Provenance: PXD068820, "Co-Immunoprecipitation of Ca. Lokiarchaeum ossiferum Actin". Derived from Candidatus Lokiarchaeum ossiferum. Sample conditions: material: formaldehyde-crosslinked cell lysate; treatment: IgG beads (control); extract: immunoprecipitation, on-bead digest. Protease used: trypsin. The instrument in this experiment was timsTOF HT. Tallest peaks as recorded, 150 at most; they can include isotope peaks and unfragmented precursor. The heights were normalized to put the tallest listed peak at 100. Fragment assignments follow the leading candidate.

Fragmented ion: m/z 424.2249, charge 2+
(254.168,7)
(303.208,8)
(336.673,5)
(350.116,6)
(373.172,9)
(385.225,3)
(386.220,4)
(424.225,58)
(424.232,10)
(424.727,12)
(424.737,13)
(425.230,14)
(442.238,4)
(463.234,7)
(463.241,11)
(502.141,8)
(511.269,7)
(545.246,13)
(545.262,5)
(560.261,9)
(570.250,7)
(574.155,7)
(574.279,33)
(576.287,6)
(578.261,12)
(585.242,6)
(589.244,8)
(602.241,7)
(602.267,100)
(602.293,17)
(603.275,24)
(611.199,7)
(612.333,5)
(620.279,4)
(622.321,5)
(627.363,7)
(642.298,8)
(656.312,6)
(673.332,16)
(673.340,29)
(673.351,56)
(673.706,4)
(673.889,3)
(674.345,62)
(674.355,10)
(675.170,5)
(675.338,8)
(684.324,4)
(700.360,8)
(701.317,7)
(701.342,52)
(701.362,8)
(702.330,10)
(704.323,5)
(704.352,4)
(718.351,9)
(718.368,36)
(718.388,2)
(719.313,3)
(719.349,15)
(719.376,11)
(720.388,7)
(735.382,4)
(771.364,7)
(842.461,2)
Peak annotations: 303.21 -> y3; 385.23 -> b3; 424.23 -> parent²⁺; 424.73 -> parent²⁺ isotope; 463.23 -> y4; 545.25 -> b4; 560.26 -> y5-H2O; 574.28 -> a5; 578.26 -> y5; 585.24 -> b5-NH3; 602.27 -> b5; 603.28 -> b5 isotope; 673.35 -> a6; 684.32 -> b6-NH3; 701.34 -> b6
Putative peptide: LRDC(cam)GVK (prob. 0.95)
Molecular formula: C34H62N12O11S | Explained intensity: 46% | Protein's organism: Candidatus Lokiarchaeum